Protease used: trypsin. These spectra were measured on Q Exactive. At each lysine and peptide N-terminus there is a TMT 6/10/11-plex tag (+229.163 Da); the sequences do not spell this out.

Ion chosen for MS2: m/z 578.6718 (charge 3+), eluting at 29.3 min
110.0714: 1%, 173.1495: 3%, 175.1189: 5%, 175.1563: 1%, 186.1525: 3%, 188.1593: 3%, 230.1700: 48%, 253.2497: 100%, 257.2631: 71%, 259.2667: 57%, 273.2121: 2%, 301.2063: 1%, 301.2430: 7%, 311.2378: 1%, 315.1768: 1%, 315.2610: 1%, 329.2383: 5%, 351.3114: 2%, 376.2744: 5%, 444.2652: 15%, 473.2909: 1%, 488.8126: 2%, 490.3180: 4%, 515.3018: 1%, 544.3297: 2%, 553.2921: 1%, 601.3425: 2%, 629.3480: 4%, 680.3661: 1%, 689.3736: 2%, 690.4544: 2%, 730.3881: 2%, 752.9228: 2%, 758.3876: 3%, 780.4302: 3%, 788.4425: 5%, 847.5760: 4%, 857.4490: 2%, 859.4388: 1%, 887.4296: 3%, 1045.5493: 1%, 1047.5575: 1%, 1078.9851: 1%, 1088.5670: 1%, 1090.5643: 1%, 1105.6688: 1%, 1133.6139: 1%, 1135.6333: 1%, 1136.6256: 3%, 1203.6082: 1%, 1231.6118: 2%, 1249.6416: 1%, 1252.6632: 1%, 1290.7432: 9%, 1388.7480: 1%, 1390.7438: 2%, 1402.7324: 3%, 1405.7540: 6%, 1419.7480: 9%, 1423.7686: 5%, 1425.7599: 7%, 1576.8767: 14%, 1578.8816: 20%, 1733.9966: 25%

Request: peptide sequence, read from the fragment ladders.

The neutral mass is 1732.994 Da for the 3+ precursor at m/z 578.6718.

y-ion ladder, read starting at the C-terminus, from H2O plus a proton (19.018):
y1 376.2744: +357.2566 = K(+229.16)
y2 490.3180: +114.0436 = N
y3 847.5760: +357.2580 = K(+229.16)
y5 1105.6688: +258.0928 = maybe E + E
y7 1290.7432: +185.0744 = tentatively A + N, or G + Q, order unknown
From the final y ion to the whole peptide (MH+): 443.26 = tentatively D + V, after taking off the terminal +229.16, order unknown

From a start of one proton (1.007), the b ions read from the N-terminal end:
b1 329.2383: +328.2310 = V with the terminal +229.16
b2 444.2652: +115.0269 = D
b3 515.3018: +71.0366 = A
b4 629.3480: +114.0462 = N
b5 758.3876: +129.0396 = E
b6 887.4296: +129.0420 = E
Subtract the last b ion from the whole peptide (MH+, less water): 828.56 = unidentified residues

Record: peptide VDANEEKNK, matched; mass 1732.993 Da, calculated.

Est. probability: 0.99
Peak identities: {"cleaved tag": 230.1700, "precursor": 1733.9966, "b2": 444.2652, "y7": 1290.7432, "a1": 301.2430, "b1": 329.2383, "y1": 376.2744, "y3": 847.5760, "y2": 490.3180, "b4": 629.3480, "b5": 758.3876, "b6": 887.4296, "y4 2+": 488.8126, "a5": 730.3881, "y5-H2O 2+": 544.3297, "y2-NH3": 473.2909, "b3": 515.3018, "y5": 1105.6688, "y8-NH3": 1388.7480, "a6": 859.4388}